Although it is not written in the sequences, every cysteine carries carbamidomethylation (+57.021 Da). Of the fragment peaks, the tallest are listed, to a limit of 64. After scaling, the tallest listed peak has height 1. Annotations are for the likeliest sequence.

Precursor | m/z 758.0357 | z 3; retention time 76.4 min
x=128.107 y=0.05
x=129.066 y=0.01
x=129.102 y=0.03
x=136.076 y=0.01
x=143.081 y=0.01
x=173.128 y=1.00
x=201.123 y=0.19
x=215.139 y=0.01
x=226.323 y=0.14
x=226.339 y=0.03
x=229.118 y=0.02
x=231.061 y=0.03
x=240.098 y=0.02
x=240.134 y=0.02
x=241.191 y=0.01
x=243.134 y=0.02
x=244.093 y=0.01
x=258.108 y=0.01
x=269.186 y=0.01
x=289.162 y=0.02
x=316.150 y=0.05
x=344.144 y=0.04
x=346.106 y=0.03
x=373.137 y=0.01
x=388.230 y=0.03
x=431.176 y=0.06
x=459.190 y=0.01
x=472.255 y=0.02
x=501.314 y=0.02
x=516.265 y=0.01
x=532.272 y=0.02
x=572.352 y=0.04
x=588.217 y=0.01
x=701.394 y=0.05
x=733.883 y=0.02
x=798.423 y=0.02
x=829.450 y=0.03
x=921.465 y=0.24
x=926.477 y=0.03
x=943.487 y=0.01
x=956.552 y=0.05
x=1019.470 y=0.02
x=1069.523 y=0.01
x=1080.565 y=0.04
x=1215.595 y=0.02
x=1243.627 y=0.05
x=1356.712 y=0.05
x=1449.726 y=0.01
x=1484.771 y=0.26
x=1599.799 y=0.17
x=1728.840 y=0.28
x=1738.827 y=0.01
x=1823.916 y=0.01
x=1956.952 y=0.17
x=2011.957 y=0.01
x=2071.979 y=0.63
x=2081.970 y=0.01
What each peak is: 472.255 -> y7++, 1080.565 -> y8, 1243.627 -> y9, 1356.712 -> y10, 1484.771 -> y11, 1599.799 -> y12, 1728.840 -> y13, 921.465 -> y14++, 1956.952 -> y15, 2071.979 -> y16, 201.123 -> b2, 316.150 -> b3, 431.176 -> b4, 798.423 -> y6-NH3, 926.477 -> y7-NH3, 532.272 -> y8-NH3++, 733.883 -> y11-H2O++, 1823.916 -> y14-H2O, 173.128 -> a2, 215.139 -> internal-LE-CO, 229.118 -> internal-ID, 231.061 -> internal-DD, 240.098 -> internal-EQ-H2O, 243.134 -> internal-LE, 244.093 -> internal-DQ, 258.108 -> internal-EQ, 344.144 -> internal-IDD, 373.137 -> internal-EDQ, 136.076 -> imm Y
Proposed peptide: SIDDLEDQLYHQLEQNRR 0.99
Modifications: none | Elemental formula: C95H150N30O35 | Error: -1.2 ppm | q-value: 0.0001 | From protein: Isoform 3 of Tropomyosin alpha-1 chain (Tpm1, P04692-3)
Probably co-isolated: EKIDLENTLEQEQEALVNR (3+, m/z 757.72): 289.162 -> y2, 388.230 -> y3, 501.314 -> y4, 572.352 -> y5, 701.394 -> y6, 829.450 -> y7, 1215.595 -> y10

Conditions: The sample derives from Rattus norvegicus. The sample: strain: Brown Norway; material: visual cortex. The sample was digested using trypsin. Run on Orbitrap Exploris 480.